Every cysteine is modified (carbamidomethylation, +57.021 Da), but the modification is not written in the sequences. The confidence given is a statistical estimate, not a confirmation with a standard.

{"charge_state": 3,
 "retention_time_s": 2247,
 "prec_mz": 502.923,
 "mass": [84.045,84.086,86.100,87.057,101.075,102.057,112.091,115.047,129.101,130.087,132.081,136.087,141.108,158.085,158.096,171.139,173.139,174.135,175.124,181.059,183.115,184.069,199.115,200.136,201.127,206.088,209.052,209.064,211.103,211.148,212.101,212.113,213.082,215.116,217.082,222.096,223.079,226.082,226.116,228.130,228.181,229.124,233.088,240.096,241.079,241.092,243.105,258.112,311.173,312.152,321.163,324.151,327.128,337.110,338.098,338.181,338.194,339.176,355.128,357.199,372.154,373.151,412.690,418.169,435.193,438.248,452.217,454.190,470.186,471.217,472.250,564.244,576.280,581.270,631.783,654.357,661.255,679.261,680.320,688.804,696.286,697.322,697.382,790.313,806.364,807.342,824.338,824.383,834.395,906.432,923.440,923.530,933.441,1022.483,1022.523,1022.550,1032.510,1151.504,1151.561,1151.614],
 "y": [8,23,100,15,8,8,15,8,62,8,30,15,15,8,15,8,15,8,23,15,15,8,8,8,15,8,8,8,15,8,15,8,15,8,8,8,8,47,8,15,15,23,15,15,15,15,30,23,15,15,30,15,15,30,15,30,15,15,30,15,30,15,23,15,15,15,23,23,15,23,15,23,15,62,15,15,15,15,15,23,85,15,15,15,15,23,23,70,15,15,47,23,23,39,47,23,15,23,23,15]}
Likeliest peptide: INQEVVKN[Deamidated]ENYR 98%
Mods: deamidation on N8
Formula: C64H103N19O23
Monoisotopic mass: 1505.7474 Da
Share of listed intensity explained: 42%
Backbone bonds with an ion: 11 of 11
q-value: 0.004
Precursor neutral mass: 1505.747 Da
Residues whose order the peaks leave open: none
Annotation: 84.045 [E-18 immonium]; 86.100 [a1]; 87.057 [N immonium]; 158.096 [y1-17]; 175.124 [y1]; 200.136 [a2]; 211.103 [b2-17]; 228.130 [b2]; 321.163 [y2-17]; 338.181 [y2]; 339.176 [b3-17]; 412.690 [y6(2+)]; 435.193 [y3-17]; 452.217 [y3]; 471.217 [NQEV internal]; 564.244 [y4-17]; 576.280 [y9(2+)]; 581.270 [y4]; 631.783 [y10-17(2+)]; 679.261 [y5-17]; 688.804 [y11-17(2+)]; 696.286 [y5]; 697.322 [y11(2+)]; 806.364 [y6-18]; 807.342 [y6-17]; 824.383 [y6]; 906.432 [y7-17]; 923.440 [y7]; 1022.523 [y8]; 1151.561 [y9]

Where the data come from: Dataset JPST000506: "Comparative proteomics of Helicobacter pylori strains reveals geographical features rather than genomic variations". Sample conditions: organism: Helicobacter pylori. Digested with trypsin.